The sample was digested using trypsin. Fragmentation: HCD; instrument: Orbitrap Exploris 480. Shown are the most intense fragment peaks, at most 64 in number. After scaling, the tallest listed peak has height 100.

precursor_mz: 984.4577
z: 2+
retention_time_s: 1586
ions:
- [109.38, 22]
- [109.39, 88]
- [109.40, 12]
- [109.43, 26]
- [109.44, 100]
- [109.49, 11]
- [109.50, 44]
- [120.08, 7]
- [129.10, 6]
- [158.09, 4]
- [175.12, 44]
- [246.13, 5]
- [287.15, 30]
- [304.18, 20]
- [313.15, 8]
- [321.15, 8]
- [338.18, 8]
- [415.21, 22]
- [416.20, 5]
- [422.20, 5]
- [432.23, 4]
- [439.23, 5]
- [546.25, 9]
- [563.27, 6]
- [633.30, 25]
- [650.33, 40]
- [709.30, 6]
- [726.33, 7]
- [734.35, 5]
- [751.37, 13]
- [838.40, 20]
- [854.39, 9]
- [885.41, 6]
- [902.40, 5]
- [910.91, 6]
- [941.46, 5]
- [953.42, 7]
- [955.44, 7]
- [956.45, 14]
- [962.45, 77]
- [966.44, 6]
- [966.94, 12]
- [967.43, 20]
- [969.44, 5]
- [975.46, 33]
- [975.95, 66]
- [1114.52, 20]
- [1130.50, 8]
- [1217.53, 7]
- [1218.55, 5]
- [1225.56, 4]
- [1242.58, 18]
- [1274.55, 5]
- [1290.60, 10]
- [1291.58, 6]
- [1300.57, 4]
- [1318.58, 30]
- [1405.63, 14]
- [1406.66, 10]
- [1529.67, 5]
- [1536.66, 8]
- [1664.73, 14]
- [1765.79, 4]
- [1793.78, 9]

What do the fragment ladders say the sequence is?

Precursor at m/z 984.4577 and 2+, hence neutral mass 1966.901 Da.

Beginning at water plus a proton (19.018), read the y ions from the C-terminus:
y1 175.12: +156.10 = R
y2 338.18: +163.06 = Y
y3 439.23: +101.05 = T
y5 650.33: +211.10 = a gap consistent with N + P
y6 751.37: +101.04 = T
y7 838.40: +87.03 = S
y9 1114.52: +276.12 = a gap consistent with E + F
y10 1242.58: +128.06 = Q
y11 1405.63: +163.05 = Y
y12 1536.66: +131.03 = M
y13 1664.73: +128.07 = Q
From the end of the y ladder to the whole peptide (MH+): 303.18 = a gap consistent with F + R

b ions: N-terminus first, starting mass one proton (1.007):
b2 304.18: +303.17 = a gap consistent with F + R
b3 432.23: +128.05 = Q
b4 563.27: +131.04 = M
b5 726.33: +163.06 = Y
b6 854.39: +128.06 = Q
b8 1130.50: +276.11 = a gap consistent with E + F
b9 1217.53: +87.03 = S
b10 1318.58: +101.05 = T
b12 1529.67: +211.09 = a gap consistent with N + P
b14 1793.78: +264.11 = a gap consistent with T + Y
What is left from the last b ion to MH+ less water: 156.12 = R

These singly charged ions give only part of the sequence: [303.17 Da]QMYQ[276.11 Da]ST[211.09 Da]TYR.

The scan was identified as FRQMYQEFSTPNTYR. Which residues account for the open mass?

The gap of 303.17 is FR, calculated 303.170.
The gap of 276.11 is EF, calculated 276.111.
The gap of 211.09 is PN, calculated 211.096.
Calculated mass 1966.900 Da; observed 1966.901 Da.

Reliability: high
Fragment assignments:
120.08: imm(F)
158.09: y1-NH3+
175.12: y1+
287.15: b2-NH3+
304.18: b2+
313.15: internal-TPN
321.15: y2-NH3+
338.18: y2+
415.21: b3-NH3+
416.20: internal-RQM
422.20: y3-NH3+
432.23: b3+
439.23: y3+
546.25: b4-NH3+
563.27: b4+
633.30: y5-NH3+
650.33: y5+
709.30: b5-NH3+
726.33: b5+
734.35: y6-NH3+
751.37: y6+
838.40: y7+
854.39: b6+
902.40: y14-NH3++
910.91: y14++
975.46: p-H2O++
975.95: p-NH3++
1114.52: y9+
1130.50: b8+
1217.53: b9+
1225.56: y10-NH3+
1242.58: y10+
1300.57: b10-H2O+
1318.58: b10+
1405.63: y11+
1529.67: b12+
1536.66: y12+
1664.73: y13+
1765.79: a14+
1793.78: b14+